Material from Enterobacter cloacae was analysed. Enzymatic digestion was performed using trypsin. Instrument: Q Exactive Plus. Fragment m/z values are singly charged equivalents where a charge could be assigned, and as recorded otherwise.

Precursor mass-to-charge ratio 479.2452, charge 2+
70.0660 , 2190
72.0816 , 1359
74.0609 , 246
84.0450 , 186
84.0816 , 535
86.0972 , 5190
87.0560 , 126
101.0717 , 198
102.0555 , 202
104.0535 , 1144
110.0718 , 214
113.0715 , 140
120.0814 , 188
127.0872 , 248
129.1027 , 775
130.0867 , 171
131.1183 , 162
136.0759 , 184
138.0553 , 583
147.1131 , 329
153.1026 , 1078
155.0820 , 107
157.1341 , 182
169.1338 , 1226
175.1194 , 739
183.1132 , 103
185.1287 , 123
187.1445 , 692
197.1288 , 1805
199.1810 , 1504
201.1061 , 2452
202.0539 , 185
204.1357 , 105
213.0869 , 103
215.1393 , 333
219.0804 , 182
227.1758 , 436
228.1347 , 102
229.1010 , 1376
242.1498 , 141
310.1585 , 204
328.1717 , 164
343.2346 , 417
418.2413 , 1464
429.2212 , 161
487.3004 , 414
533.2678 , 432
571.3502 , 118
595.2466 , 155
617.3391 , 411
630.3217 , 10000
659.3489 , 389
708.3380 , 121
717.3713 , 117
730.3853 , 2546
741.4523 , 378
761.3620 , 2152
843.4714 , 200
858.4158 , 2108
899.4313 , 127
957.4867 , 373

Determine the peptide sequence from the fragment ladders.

The precursor appears at m/z 479.2452 with charge 2+; its neutral mass is 956.476 Da.

Start at 19.018 (water plus a proton) and follow the y series from the C-terminus:
y1 175.1194: +156.1016 = R
y ion 418.2413: +243.1219 = perhaps D + K, or R + S (order unknown)
y ion 533.2678: +115.0265 = D
y ion 630.3217: +97.0539 = P
y ion 761.3620: +131.0403 = M
y ion 858.4158: +97.0538 = P
End of the y ladder to MH+: 99.07 = V

The b ladder begins at 1.007 (a proton) and is read from the N-terminus:
b2 197.1288: +196.1215 = perhaps P + V (order unknown)
b3 328.1717: +131.0429 = M

Combined: VPMPD{243.1219}R. These steps give only the mass of each gap.

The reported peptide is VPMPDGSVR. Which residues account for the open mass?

243.1219: GSV, 243.122 by calculation
The peptide's calculated mass is 956.475 Da.

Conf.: almost certain
Annotated peaks:
m/z 70.0660: imm. P
m/z 72.0816: imm. V
m/z 104.0535: imm. M
m/z 169.1338: a2
m/z 175.1194: y1
m/z 197.1288: b2
m/z 201.1061: internal PM-CO
m/z 213.0869: internal PD
m/z 229.1010: internal PM
m/z 310.1585: b3-H2O
m/z 328.1717: b3
m/z 418.2413: y4
m/z 533.2678: y5
m/z 630.3217: y6
m/z 761.3620: y7
m/z 858.4158: y8
m/z 957.4867: precursor